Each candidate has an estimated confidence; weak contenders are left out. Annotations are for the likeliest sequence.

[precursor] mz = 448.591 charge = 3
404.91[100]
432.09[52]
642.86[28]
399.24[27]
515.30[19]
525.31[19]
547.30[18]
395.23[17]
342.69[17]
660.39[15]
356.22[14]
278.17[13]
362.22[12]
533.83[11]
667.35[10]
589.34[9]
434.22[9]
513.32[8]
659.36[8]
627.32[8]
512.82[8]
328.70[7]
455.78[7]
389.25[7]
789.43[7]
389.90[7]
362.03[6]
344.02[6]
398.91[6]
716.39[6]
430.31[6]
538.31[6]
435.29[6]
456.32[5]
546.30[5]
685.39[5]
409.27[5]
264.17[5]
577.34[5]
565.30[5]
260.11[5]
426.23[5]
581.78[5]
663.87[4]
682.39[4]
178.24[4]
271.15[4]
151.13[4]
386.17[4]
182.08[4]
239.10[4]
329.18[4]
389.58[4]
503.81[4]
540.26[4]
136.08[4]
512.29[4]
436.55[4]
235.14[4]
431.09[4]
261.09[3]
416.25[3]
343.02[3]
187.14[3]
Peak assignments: y3 +RQM at 434.22, y4 +L at 547.30, y5 +L at 660.39, y6 +E at 789.43, b4^2 at 278.17, b5^2 +E at 342.69, b6^2 +L at 399.24, b7^2 +L at 455.78, b8^2 +R at 533.83, y2-H2O at 260.11, y2-NH3 at 261.09, b3-NH3 at 409.27, b4-NH3 at 538.31, b5-NH3 at 667.35, b8-NH3^2 at 525.31, b9-NH3^2 at 589.34, int. ELL at 356.22
Putative peptide: RRLEELLRQM - 99%
Modifications: none
Chemical formula: C56H102N20O16S
Theoretical neutral mass: 1342.7503 Da
Share of listed intensity explained: 31%
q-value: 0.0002
Residues the ladder does not order: R1-E4, Q9-M10

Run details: The material is from Homo sapiens. Recorded for this sample: material: CD34-enriched hematopoietic progenitor cells from mobilized blood; clinical group: benign (no hematological malignancy); extract: HLA class I peptides (W6/32 immunoaffinity); method: nano-LC-MS/MS, Orbitrap Fusion Lumos, CID, positive. Sample preparation did not include digestion with a protease. Ion dissociation was performed by CID.